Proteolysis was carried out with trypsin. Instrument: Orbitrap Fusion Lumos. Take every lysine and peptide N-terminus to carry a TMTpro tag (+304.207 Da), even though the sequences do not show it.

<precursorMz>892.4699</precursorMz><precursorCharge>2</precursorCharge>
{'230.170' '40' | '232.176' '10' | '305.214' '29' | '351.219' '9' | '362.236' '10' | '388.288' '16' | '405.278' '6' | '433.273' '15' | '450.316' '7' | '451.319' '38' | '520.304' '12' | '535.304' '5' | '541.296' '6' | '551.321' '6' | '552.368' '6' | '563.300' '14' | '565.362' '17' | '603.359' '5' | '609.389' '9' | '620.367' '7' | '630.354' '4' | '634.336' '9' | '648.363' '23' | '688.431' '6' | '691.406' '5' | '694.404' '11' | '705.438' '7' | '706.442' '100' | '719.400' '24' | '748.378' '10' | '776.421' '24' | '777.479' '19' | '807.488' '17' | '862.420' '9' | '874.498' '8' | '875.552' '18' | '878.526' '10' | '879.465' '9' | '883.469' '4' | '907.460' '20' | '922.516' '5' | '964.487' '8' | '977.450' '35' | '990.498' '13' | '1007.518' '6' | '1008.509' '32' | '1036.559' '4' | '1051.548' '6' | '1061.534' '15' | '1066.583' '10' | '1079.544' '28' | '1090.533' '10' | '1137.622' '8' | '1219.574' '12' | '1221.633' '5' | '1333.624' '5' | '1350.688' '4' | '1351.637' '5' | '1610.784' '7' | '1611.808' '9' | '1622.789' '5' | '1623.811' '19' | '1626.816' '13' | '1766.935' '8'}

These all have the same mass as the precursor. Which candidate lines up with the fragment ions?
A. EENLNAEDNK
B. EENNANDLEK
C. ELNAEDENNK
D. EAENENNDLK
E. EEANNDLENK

E
b and y ions matched in the spectrum: 7 for A, 7 for B, 5 for C, 6 for D and 16 for E.

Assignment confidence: 0.99
Peak labels: [(451.319, "y(1)"), (565.362, "y(2)"), (694.404, "y(3)"), (807.488, "y(4)"), (922.516, "y(5)"), (1036.559, "y(6)"), (1221.633, "y(8)"), (1350.688, "y(9)"), (563.300, "b(2)"), (634.336, "b(3)"), (748.378, "b(4)"), (862.420, "b(5)"), (977.450, "b(6)"), (1090.533, "b(7)"), (1219.574, "b(8)"), (1333.624, "b(9)"), (535.304, "a(2)"), (883.469, "parent-H2O++"), (305.214, "intact tag")]